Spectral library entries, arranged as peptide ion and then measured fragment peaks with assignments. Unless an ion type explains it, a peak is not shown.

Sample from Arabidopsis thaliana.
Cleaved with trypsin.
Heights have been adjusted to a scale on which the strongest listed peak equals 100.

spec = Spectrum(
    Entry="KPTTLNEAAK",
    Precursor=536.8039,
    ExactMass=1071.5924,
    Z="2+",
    mz=[944.505, 847.456, 528.293, 472.755, 147.112, 226.156, 527.802, 926.495, 218.150, 289.187, 532.273, 784.422, 645.352, 171.113, 209.129, 855.466, 199.109, 413.237, 181.098, 200.140, 143.082],
    height=[100, 35, 31, 27, 21, 20, 18, 15, 10, 8, 8, 4, 4, 3, 3, 3, 2, 2, 2, 2, 1],
    ion=["y9", "y8", "precursor-NH3++", "y9++", "y1", "b2", "precursor-H2O++", "b9", "y2", "y3", "y5", "b7", "y6", "int. PT-CO", "b2-NH3", "b8", "int. PT", "int. PTTL", "int. PT-H2O", "y2-H2O", "int. AA"]
)
Match confidence: 99%

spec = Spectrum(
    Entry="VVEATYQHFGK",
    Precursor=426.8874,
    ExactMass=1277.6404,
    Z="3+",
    mz=[171.149, 531.757, 779.374, 951.475, 351.201, 616.317, 488.258, 199.144, 204.136, 147.113, 390.195],
    height=[100, 67, 60, 55, 52, 50, 39, 35, 26, 23, 19],
    ion=["a2", "y9-H2O++", "y6", "y8", "y3", "y5", "y4", "b2", "y2", "y1", "y6++"]
)
Match confidence: 99%

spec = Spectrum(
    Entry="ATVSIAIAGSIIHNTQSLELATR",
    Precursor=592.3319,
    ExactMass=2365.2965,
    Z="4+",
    mz=[589.330, 855.960, 460.286, 635.331, 820.437, 347.201, 789.442, 254.148, 702.415, 525.304, 272.161, 341.178, 359.189, 454.265, 175.119, 276.164, 145.098],
    height=[100, 73, 68, 54, 52, 47, 39, 24, 24, 22, 21, 18, 18, 17, 17, 16, 15],
    ion=["y5", "y16++", "y4", "y11++", "y15++", "y3", "y7", "b3-H2O", "y6", "b6-H2O", "b3", "b4-H2O", "b4", "b5-H2O", "y1", "y2", "a2"]
)
Match confidence: 99%

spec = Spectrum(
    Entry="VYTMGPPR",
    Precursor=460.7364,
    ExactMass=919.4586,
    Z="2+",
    mz=[658.333, 426.243, 235.144, 557.285, 821.396, 263.138, 175.119, 369.223, 803.386, 402.195, 352.197, 409.218, 351.212, 247.108, 346.176, 364.186, 272.171, 265.118, 255.144, 237.121],
    height=[100, 48, 42, 38, 25, 13, 12, 11, 11, 10, 9, 7, 6, 6, 6, 5, 4, 3, 3, 2],
    ion=["y6", "y4", "a2", "y5", "y7", "b2", "y1", "y3", "y7-H2O", "y7-H2O++", "y3-NH3", "y4-NH3", "y3-H2O", "int. YT-H2O", "b3-H2O", "b3", "y2", "int. YT", "y2-NH3", "int. YT-CO"]
)
Match confidence: 99%

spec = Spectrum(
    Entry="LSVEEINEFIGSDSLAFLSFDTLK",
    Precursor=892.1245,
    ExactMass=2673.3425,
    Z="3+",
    mz=[1041.552, 970.519, 710.369, 823.454, 1061.508, 201.123, 914.440, 623.339, 229.117, 361.246, 1174.583, 1241.668, 391.157, 476.266, 215.139, 260.196, 558.274, 147.112, 357.176, 228.134, 347.119, 197.128, 429.228, 233.164, 261.158, 243.134, 540.267],
    height=[100, 72, 71, 52, 24, 23, 22, 20, 18, 17, 11, 9, 8, 8, 8, 8, 7, 7, 7, 7, 7, 7, 6, 6, 6, 6, 6],
    ion=["y9", "y8", "y6", "y7", "b9", "b2", "b8", "y5", "int. VE", "y3", "b10", "y11", "int. NEF", "y4", "int. TL", "y2", "b5", "y1", "int. EIN", "int. IN", "int. GSDS", "int. TL-H2O", "b4", "int. FI-CO", "int. FI", "int. EI", "b5-H2O"]
)
Match confidence: 99%

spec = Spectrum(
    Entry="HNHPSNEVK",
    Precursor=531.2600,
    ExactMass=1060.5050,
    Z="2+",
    mz=[673.352, 252.109, 371.157, 810.419, 408.675, 246.182, 816.346, 235.082, 924.454, 522.747, 792.403, 458.207, 389.170, 428.178, 462.729, 147.113, 915.406, 522.250, 576.296, 527.246],
    height=[100, 93, 70, 58, 58, 50, 39, 31, 30, 30, 30, 29, 15, 14, 14, 13, 12, 11, 9, 8],
    ion=["y6", "b2", "b3-H2O", "y7", "b7++", "y2", "b7", "b2-NH3", "y8", "precursor-NH3++", "y7-H2O", "b8++", "b3", "int. PSNE", "y8++", "y1", "b8", "precursor-H2O++", "y5", "int. PSNEV"]
)
Match confidence: 99%